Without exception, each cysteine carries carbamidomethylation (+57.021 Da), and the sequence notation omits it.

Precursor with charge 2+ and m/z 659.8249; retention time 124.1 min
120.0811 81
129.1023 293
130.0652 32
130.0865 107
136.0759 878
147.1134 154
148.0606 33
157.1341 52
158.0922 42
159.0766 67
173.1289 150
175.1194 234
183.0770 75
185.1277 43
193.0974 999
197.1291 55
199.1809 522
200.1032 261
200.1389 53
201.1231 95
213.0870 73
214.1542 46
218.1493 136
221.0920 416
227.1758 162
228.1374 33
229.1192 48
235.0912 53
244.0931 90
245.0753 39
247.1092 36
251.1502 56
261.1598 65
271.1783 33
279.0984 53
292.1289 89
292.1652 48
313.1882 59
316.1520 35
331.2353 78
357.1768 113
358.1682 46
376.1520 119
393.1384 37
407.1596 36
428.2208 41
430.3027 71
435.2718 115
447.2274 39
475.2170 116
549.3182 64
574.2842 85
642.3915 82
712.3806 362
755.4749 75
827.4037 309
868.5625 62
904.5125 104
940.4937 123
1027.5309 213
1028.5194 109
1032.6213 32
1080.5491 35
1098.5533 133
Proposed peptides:
#1 GYASLDYNFLR (prob. 99%)
Elemental formula: C61H87N15O18 | Monoisotopic mass: 1317.6354 Da | Explained intensity: 56% | Bonds covered: 8 of 10 | Protein: Elongation factor 4 (lepA, B4F049) | Residues: 464-474 | Stretches of unproven order: G1-Y2, F9-L10
Fragment matches:
120.0811 → immonium F
136.0759 → immonium Y
158.0922 → y1-NH3
159.0766 → internal AS
173.1289 → internal SL-CO
175.1194 → y1
193.0974 → a2
201.1231 → internal SL
221.0920 → b2
229.1192 → internal LD
261.1598 → internal FL
271.1783 → y2-NH3
279.0984 → internal DY
292.1289 → b3
316.1520 → internal SLD
393.1384 → internal DYN
435.2718 → y3
549.3182 → y4
712.3806 → y5
827.4037 → y6
940.4937 → y7
1027.5309 → y8
1080.5491 → y9-H2O
1098.5533 → y9

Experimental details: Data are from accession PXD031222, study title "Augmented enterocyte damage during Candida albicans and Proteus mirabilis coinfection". The study's record names Candida albicans and Proteus mirabilis HI4320. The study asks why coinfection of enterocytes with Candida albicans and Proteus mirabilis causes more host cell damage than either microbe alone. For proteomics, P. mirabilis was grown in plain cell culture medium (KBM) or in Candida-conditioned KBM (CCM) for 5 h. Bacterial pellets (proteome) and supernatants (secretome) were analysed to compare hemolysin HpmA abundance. Sample details: strain: HI4320; medium: KBM cell culture medium; treatment: none (unconditioned medium); time: 5 h. Cleaved with trypsin. Mass spectrometer: Q Exactive HF.